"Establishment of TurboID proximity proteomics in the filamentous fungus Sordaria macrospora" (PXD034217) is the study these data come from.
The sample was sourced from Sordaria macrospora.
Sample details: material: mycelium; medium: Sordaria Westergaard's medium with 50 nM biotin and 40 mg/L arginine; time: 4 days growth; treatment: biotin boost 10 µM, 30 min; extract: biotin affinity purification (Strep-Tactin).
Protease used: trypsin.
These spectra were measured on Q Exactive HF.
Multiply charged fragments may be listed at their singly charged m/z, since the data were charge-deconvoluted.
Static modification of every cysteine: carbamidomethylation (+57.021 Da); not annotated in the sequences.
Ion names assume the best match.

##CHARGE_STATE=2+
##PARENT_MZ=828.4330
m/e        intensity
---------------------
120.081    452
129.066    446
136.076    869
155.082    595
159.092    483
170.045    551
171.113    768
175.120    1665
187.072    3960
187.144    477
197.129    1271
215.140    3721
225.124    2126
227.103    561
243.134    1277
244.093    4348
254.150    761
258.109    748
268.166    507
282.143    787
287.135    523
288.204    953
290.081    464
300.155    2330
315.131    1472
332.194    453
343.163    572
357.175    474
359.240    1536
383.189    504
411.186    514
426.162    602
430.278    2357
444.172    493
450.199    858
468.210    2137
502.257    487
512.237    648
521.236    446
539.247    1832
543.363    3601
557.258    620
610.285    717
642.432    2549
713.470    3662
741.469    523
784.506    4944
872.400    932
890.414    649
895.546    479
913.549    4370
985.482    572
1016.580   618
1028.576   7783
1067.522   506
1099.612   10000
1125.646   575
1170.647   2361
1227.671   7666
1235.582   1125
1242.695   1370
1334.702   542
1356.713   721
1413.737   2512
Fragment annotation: y11 1099.612, y10 1028.576, y13 1227.671, y8 784.506, y9 913.549, int GEG 244.093, int GE 187.072, a2 215.140, y7 713.470, y5 543.363, y6 642.432, y15 1413.737, y12 1170.647, y4 430.278, b3 300.155, b5-H2O 468.210, b2-H2O 225.124, b6-H2O 539.247, y1 175.120, y3 359.240, int GEGA 315.131, b2 243.134, y2 288.204, b3-H2O 282.143, int LG 171.113, int EGA 258.109, y14 1356.713, b7-H2O 610.285, b6 557.258, b4-H2O 411.186, y9-H2O 895.546, int LGEG 357.175, int GA 129.066
Best candidate: ELGEGAADEAAVLAALR (confidence 99%)
Chemical formula: C70H118N20O26
Error: -0.7 ppm
Share of listed intensity explained: 81%
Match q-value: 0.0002
Organism: Sordaria macrospora
Residues whose order the peaks leave open: E1-L2